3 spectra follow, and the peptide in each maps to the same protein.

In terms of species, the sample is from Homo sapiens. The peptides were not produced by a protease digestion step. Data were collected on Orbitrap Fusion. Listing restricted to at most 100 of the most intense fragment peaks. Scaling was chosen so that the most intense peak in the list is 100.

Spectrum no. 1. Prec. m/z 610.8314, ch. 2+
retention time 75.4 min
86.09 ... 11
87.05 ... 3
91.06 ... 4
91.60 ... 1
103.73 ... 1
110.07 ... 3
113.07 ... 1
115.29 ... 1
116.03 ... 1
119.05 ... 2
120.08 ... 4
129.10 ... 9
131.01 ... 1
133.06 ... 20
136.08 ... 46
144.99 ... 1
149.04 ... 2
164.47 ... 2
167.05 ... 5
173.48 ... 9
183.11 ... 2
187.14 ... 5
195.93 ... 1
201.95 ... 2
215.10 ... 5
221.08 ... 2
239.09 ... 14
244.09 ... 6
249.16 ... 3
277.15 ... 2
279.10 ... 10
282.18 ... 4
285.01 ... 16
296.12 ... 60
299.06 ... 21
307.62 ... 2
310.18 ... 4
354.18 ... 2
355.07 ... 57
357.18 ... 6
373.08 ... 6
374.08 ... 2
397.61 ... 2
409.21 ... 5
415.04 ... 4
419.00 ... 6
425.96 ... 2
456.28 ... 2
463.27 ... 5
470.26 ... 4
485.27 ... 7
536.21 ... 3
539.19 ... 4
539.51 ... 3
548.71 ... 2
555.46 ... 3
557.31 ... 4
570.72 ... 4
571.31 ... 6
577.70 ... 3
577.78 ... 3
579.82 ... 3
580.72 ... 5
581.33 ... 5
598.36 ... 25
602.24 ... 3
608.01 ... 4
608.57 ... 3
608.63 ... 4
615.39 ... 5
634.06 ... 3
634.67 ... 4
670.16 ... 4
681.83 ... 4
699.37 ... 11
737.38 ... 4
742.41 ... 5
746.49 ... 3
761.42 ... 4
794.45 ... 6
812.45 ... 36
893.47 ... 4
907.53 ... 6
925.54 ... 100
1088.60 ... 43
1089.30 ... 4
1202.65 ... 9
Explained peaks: y1 at 133.06 | y2 at 296.12 | y3 at 409.21 | y7 at 893.47 | b2 at 215.10 | b4 at 456.28 | b5 at 571.31 | b6 at 699.37 | b7 at 812.45 | b8 at 925.54 | b8++ at 463.27 | b9 at 1088.60 | y1-NH3 at 116.03 | y2-NH3 at 279.10 | b3-H2O at 310.18 | b5-H2O++ at 277.15 | b7-H2O at 794.45 | b8-H2O at 907.53 | int. DQ at 244.09 | int. DQL at 357.18 | int. DQLI at 470.26 | int. LKDQ at 485.27 | N immonium at 87.05 | Y immonium at 136.08
Candidates, best first:
1) [Acetyl]-ATLKDQLIYN	99%

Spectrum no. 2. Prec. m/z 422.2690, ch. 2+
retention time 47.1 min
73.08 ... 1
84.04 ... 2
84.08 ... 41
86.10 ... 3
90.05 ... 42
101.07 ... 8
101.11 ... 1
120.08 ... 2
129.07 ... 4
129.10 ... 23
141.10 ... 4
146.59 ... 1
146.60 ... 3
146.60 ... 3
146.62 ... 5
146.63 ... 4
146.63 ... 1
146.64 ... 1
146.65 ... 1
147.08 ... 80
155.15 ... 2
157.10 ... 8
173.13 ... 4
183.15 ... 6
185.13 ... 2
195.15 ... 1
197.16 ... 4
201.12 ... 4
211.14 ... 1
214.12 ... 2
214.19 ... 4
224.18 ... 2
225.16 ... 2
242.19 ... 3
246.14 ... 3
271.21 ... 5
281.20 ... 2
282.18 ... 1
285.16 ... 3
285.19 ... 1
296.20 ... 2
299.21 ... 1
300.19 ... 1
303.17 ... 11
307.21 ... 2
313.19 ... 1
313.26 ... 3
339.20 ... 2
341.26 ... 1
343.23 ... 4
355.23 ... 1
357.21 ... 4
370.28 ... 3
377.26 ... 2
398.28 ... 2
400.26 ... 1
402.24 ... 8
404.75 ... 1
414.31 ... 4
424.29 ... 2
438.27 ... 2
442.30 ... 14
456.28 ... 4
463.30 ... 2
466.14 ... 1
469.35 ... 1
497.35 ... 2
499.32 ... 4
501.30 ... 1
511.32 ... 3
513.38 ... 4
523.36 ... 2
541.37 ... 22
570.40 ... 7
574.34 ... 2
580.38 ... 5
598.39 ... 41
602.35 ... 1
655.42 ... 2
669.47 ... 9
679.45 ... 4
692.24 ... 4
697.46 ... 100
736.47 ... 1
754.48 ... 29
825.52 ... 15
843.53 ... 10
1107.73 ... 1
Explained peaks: y1 at 90.05 | y2 at 147.08 | y3 at 246.14 | y4 at 303.17 | y5 at 402.24 | y6 at 501.30 | y7 at 602.35 | b2 at 242.19 | b3 at 343.23 | b4 at 442.30 | b5 at 541.37 | b6 at 598.39 | b7 at 697.46 | b8 at 754.48 | y2-H2O at 129.07 | y4-H2O at 285.16 | b2-H2O at 224.18 | b2-NH3 at 225.16 | b4-H2O at 424.29 | b5-H2O at 523.36 | b6-H2O at 580.38 | b7-H2O at 679.45 | b8-H2O at 736.47 | a1 at 101.11 | a2 at 214.19 | a4 at 414.31 | a5 at 513.38 | a6 at 570.40 | a7 at 669.47 | precursor at 843.53 | int. VG-CO at 129.10 | int. VG at 157.10 | int. TV-CO at 173.13 | int. TV at 201.12 | int. GVG at 214.12 | int. TVV-H2O at 282.18 | int. TVV at 300.19 | int. VGVG at 313.19 | int. VVGV at 355.23 | int. TVVG at 357.21 | K-NH3 immonium at 84.08 | L/I immonium at 86.10
Candidates, best first:
1) KITVVGVGA	99%

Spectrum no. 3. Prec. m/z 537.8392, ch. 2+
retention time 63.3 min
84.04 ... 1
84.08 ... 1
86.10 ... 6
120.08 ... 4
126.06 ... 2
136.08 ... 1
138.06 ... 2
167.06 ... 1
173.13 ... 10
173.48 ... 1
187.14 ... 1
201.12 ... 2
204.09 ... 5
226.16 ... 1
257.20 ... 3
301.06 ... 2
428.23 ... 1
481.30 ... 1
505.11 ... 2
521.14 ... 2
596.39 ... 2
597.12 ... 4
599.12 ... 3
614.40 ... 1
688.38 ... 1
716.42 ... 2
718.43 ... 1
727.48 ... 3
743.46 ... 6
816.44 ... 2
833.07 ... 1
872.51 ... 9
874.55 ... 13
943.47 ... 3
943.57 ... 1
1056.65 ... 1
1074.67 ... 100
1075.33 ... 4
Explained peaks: y5 at 614.40 | y6 at 727.48 | y7 at 874.55 | b2 at 201.12 | b6 at 718.43 | b8 at 943.57 | y5-H2O at 596.39 | a2 at 173.13 | precursor at 1074.67 | K-NH3 immonium at 84.08 | L/I immonium at 86.10 | F immonium at 120.08
Candidates, best first:
1) SLFLRTPKI	99%

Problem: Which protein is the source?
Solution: L-lactate dehydrogenase A chain (LDHA, P00338).

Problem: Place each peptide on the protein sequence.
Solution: ATLKDQLIYN (2-11), KITVVGVGA (22-30), SLFLRTPKI (69-77).

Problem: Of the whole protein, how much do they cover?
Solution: The peptides cover 28 of the 332 residues, i.e. 8%.